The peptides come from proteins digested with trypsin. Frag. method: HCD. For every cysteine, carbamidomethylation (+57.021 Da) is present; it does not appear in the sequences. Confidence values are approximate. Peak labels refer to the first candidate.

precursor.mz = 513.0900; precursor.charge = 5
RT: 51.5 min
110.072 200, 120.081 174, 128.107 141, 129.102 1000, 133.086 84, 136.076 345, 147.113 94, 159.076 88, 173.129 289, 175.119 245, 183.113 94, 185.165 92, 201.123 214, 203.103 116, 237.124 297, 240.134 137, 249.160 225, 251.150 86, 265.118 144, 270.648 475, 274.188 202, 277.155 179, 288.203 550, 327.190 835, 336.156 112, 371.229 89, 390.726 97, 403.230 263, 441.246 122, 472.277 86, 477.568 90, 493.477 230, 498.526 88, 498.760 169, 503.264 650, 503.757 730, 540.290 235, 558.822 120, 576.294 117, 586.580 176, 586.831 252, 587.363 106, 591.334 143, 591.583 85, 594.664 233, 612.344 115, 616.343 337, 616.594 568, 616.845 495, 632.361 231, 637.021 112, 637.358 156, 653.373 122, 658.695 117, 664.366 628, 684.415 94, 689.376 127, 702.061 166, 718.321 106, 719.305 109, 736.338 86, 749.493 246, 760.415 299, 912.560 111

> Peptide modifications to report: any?
No, there is none to report.

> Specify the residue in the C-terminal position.
It is arginine (R).

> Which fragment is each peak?
175.119: y1 | 274.188: y2 | 403.230: y3 | 540.290: y4 | 270.648: y4++ | 653.373: y5 | 327.190: y5++ | 441.246: y7++ | 498.760: y8++ | 664.366: y16+++ | 702.061: y17+++ | 201.123: b2 | 587.363: b10++ | 637.021: b16+++ | 183.113: b2-H2O | 173.129: a2 | 371.229: internal EKI | 472.277: internal TEKI | 110.072: imm H | 136.076: imm Y | 637.358: b16+++ isotope

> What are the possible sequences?
VTEKIPVRHLYTKDIDIHEVR - 0.99

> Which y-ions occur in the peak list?
y1, y2, y3, y4, y5, y7, y8, y16 and y17.

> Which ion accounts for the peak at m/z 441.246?
That's y7++ at m/z 441.246, in other words the last 7 residues (IDIHEVR), charge 2+.

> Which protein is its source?
Heterogeneous nuclear ribonucleoprotein U (HNRNPU, Q00839), residues 340 to 360.

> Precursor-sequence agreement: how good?
The computed m/z is 513.0898; the error is therefore +0.4 ppm.